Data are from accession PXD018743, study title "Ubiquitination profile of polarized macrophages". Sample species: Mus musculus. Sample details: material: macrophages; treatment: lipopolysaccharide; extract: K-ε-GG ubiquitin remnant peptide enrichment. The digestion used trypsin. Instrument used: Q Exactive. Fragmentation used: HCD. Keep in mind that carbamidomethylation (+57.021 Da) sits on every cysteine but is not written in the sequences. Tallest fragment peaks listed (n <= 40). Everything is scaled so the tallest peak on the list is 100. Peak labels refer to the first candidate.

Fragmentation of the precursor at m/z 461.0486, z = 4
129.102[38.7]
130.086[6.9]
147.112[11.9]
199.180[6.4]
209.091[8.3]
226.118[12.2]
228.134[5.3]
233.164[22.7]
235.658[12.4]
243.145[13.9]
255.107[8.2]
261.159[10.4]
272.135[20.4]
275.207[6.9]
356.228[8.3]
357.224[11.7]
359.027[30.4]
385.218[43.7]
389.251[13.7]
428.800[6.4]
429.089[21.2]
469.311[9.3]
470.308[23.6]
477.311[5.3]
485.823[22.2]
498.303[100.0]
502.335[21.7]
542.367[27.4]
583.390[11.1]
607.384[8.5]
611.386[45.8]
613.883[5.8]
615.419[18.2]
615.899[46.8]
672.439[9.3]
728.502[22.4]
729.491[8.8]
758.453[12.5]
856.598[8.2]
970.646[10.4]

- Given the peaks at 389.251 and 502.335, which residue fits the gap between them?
  A residue mass of 113.084, that of leucine or isoleucine (L/I), matches the observed gap of 113.084.

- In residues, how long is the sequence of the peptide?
  Peptide length = 15 residues.

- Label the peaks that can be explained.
  129.102 -> y1-H2O; 130.086 -> y1-NH3; 147.112 -> y1; 228.134 -> int. LN; 233.164 -> int. LF-CO; 243.145 -> int. NK; 255.107 -> b2-NH3; 261.159 -> int. LF; 272.135 -> b2; 275.207 -> y2; 356.228 -> int. LNK; 357.224 -> a3; 385.218 -> b3; 389.251 -> y3; 428.800 -> y7²⁺; 469.311 -> int. LNKL; 470.308 -> a4; 477.311 -> y8-NH3²⁺; 485.823 -> y8²⁺; 498.303 -> b4; 502.335 -> y4; 542.367 -> y9²⁺; 583.390 -> a5; 607.384 -> y10-NH3²⁺; 611.386 -> b5; 613.883 -> b10²⁺; 615.419 -> y5; 615.899 -> y10²⁺; 672.439 -> y11²⁺; 728.502 -> y6; 758.453 -> b6; 856.598 -> y7; 970.646 -> y8

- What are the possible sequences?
  DRLILFLNKLILNKK
Match confidence: 99%
Other contenders: none found

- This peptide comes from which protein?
  DnaJ heat shock protein family (Hsp40) member C13 (Dnajc13, D4AFX7), residues 916 to 930.

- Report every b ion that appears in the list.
  b2, b3, b4, b5, b6 and b10.

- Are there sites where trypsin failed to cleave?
  3, on the C-terminal side of R2, K9 and K14.